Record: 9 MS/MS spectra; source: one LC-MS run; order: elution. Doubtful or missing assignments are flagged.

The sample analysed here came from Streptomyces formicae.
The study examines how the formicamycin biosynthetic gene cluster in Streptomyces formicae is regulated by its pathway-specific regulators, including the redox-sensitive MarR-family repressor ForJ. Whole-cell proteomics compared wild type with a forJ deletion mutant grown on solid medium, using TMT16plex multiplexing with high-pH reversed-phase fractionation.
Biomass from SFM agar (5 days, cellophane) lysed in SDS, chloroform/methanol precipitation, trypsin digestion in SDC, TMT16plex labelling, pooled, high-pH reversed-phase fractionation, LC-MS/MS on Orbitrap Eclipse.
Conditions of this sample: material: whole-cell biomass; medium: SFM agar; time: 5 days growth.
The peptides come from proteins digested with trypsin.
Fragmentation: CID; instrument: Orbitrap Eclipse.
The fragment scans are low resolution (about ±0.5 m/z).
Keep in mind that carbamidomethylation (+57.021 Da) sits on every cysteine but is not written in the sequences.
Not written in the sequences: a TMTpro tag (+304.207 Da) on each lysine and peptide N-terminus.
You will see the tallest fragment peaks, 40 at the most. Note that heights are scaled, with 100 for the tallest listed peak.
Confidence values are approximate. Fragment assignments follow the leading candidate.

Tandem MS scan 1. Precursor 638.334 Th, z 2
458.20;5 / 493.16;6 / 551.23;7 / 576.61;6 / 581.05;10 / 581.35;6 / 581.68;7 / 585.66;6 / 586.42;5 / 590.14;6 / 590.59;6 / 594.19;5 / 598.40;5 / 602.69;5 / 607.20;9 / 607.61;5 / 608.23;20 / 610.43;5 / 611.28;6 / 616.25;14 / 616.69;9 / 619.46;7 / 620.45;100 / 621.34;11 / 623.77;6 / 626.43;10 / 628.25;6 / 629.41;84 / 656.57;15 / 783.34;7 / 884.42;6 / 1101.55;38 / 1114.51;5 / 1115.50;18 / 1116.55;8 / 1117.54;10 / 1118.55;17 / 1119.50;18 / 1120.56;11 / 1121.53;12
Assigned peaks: 629.41 = parent-H2O++, 1101.55 = b8, 783.34 = y7, 884.42 = y8, 493.16 = b2, 581.35 = y5-H2O
Top hit: STPSTHADR
P(correct): 0.99
Calculated mass: 1274.6540 Da
Matched intensity: 27%
Protein: 2-isopropylmalate synthase (leuA, A0ABY3WQZ7)
Order taken from the database: P3-D8

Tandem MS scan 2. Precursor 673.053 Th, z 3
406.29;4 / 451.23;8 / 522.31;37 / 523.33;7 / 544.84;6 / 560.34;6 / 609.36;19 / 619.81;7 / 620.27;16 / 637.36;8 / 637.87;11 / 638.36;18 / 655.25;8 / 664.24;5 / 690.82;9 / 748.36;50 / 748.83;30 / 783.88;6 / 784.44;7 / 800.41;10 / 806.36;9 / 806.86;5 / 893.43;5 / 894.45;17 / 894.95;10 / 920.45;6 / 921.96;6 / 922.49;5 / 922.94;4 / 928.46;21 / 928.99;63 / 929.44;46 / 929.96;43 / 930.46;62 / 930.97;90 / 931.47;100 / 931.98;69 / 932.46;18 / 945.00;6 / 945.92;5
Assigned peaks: 748.36 = b7++, 929.44 = y5, 522.31 = y2, 609.36 = b5++, 638.36 = b3-H2O, 620.27 = y3-NH3, 800.41 = y4, 690.82 = b6++, 806.36 = y8++, 637.36 = y3, 451.23 = y1, 523.33 = y2 13C, 783.88 = b8++, 544.84 = b4++, 406.29 = b1
Top hit: TSYKEYDAK
P(correct): 0.99
Calculated mass: 2016.1349 Da
Matched intensity: 29%
Protein: Secreted trypsin-like serine protease (KY5_4673c, A0A291QDB6)
Order taken from the database: S2-K4

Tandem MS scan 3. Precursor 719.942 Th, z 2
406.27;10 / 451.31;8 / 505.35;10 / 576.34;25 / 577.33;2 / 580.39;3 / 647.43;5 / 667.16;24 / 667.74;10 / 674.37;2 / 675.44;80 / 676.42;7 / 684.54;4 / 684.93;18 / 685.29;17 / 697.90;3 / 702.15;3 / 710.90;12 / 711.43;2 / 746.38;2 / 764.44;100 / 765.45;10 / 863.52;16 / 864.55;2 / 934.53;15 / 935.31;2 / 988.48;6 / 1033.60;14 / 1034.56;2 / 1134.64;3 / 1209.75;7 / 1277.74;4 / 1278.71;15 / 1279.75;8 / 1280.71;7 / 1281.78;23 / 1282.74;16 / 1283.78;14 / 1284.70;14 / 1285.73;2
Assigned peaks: 764.44 = y4, 675.44 = b4, 576.34 = b3, 863.52 = y5, 934.53 = y6, 1033.60 = y7, 710.90 = parent-H2O++, 765.45 = y4 13C, 505.35 = b2, 406.27 = b1, 451.31 = y1, 676.42 = b4 13C, 988.48 = b7, 647.43 = a4, 580.39 = y2, 577.33 = b3 13C, 1034.56 = y7 13C, 746.38 = y4-H2O, 864.55 = y5 13C
Top hit: TVAVPSEK
P(correct): 0.99
Calculated mass: 1437.8688 Da
Matched intensity: 63%
Protein: 1,4-dihydroxy-6-naphtoate synthase (mqnD, A0A291QB13)
Order taken from the database: P5-S6

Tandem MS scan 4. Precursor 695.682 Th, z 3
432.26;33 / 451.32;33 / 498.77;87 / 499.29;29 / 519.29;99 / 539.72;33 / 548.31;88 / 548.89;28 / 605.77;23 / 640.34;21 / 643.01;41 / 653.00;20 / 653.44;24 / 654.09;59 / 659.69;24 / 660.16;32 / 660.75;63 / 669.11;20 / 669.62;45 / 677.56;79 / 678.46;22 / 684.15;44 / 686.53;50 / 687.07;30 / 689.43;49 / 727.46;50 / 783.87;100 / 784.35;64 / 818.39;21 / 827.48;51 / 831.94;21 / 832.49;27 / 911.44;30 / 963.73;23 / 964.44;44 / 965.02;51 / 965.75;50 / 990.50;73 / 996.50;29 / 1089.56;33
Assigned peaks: 783.87 = b12++, 519.29 = y4, 990.50 = y9, 827.48 = b13++, 727.46 = b11++, 689.43 = y6, 1089.56 = y10, 432.26 = y3, 911.44 = b14-H2O++, 996.50 = b6, 605.77 = b8++, 818.39 = y7, 640.34 = b3
Top hit: STFNNQVDGEGISWAR
P(correct): 0.90
Calculated mass: 2084.0248 Da
Matched intensity: 35%
Protein: Phage Gp37Gp68 (KY5_6236c, A0A291QIE9)
Order taken from the database: S1-F3, N4-Q6, W14-R16

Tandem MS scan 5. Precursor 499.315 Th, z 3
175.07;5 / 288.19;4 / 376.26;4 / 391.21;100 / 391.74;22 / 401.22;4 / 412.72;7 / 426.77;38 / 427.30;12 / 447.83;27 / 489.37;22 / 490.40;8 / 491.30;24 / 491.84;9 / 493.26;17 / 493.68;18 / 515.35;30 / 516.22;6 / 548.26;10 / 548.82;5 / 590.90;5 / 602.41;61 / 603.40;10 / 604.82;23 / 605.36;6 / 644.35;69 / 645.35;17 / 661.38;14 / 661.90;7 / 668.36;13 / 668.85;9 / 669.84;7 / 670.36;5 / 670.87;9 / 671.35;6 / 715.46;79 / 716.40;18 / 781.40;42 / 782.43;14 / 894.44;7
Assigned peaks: 391.21 = y6++, 715.46 = b4, 644.35 = y5, 602.41 = b3, 781.40 = y6, 426.77 = b5++, 515.35 = y4, 447.83 = y7++, 491.30 = b6++, 604.82 = b8++, 489.37 = b2, 493.68 = parent-H2O+++, 716.40 = b4 13C, 645.35 = y5 13C, 782.43 = y6 13C, 661.38 = b9++, 603.40 = b3 13C, 548.26 = b7++, 490.40 = b2 13C, 894.44 = y7, 516.22 = y4 13C, 175.07 = y1, 288.19 = y2, 401.22 = y3, 376.26 = b1
Top hit: ALLLHENLLR
P(correct): 0.99
Calculated mass: 1494.9207 Da
Matched intensity: 82%
Protein: Amidohydrolase-related domain-containing protein (KY5_0294c, A0A291Q146)
Order taken from the database: none

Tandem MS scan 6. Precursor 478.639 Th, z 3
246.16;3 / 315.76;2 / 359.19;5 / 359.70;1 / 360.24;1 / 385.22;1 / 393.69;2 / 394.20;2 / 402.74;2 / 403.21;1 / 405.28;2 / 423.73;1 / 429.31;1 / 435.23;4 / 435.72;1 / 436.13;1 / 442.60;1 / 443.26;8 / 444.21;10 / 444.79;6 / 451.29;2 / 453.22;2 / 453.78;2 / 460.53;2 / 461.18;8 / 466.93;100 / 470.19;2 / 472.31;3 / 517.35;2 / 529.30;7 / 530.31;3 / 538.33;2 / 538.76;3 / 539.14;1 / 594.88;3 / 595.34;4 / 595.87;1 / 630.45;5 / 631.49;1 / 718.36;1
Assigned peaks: 444.21 = b6-H2O++, 529.30 = y5, 530.31 = y5 13C, 594.88 = b9++, 246.16 = y2, 472.31 = y4, 538.33 = b8++
Top hit: VLLSSTGLLAR
P(correct): 0.90
Calculated mass: 1432.8938 Da
Matched intensity: 15%
Order taken from the database: V1-T6, A10-R11

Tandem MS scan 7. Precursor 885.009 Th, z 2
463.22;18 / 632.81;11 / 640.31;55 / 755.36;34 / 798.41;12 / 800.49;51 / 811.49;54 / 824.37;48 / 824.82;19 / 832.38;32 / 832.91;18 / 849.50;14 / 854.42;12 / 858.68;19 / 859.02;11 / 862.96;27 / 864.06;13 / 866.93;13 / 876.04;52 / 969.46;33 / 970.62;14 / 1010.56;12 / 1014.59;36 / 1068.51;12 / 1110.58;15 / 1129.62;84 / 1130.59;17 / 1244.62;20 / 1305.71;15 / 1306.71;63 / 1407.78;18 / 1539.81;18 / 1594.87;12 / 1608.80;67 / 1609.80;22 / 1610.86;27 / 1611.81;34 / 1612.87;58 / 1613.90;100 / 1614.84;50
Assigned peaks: 876.04 = parent-H2O++, 1110.58 = b8, 1594.87 = b13, 1068.51 = y10, 798.41 = y7-NH3 or b13++
Top hit: DPALGPVRRAAEGR
P(correct): 0.60

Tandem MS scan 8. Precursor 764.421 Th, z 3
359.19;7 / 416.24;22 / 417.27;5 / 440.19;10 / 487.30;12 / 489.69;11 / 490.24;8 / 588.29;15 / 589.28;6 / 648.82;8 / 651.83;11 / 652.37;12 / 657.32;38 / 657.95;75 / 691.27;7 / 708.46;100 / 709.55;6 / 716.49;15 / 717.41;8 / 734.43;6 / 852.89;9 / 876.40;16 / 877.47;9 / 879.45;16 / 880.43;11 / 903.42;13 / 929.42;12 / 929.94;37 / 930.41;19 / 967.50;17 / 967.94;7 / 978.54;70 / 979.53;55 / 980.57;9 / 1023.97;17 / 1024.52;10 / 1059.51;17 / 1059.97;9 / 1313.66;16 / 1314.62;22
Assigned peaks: 708.46 = b12++, 978.54 = b7, 979.53 = b7 13C, 657.32 = y14++, 929.94 = b17-H2O++, 416.24 = y4, 1023.97 = b19++, 1059.51 = b20++, 967.50 = b18++, 1313.66 = y14, 879.45 = b6, 876.40 = y9, 716.49 = y8, 588.29 = y6, 903.42 = b16++, 652.37 = b11++, 487.30 = y5, 880.43 = b6 13C, 440.19 = b6++, 877.47 = y9 13C, 852.89 = b15++, 717.41 = y8 13C, 359.19 = y3, 589.28 = y6 13C, 734.43 = b4-NH3, 417.27 = y4 13C
Top hit: AFLDAGVPVGAICGATAGLAR
P(correct): 0.90
Calculated mass: 2290.2428 Da
Matched intensity: 72%
Protein: ThiJ/PfpI family protein (KY5_4272c, A0A291QBW5)
Order taken from the database: A1-G6, P8-A11, G14-A15

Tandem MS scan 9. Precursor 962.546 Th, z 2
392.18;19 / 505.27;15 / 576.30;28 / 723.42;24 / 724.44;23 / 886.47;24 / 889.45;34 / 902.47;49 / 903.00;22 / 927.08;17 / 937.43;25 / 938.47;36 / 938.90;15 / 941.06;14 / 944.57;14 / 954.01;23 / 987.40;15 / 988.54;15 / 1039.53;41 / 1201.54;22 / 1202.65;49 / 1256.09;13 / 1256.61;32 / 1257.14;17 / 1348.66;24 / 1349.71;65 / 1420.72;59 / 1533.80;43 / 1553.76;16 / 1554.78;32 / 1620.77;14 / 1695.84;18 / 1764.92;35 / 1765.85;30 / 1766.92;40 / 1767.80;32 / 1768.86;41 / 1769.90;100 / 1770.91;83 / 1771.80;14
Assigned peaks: 576.30 = b3, 937.43 = y9, 886.47 = b5, 1348.66 = y12, 723.42 = b4, 1201.54 = y11, 392.18 = b1, 1553.76 = b12, 987.40 = b6, 505.27 = b2
Top hit: SLAFYTGPLGLEPVR
P(correct): 0.90
Calculated mass: 1923.0790 Da
Matched intensity: 17%
Protein: VOC domain-containing protein (KY5_7625, A0A291QMF4)
Order taken from the database: G7-E12, P13-R15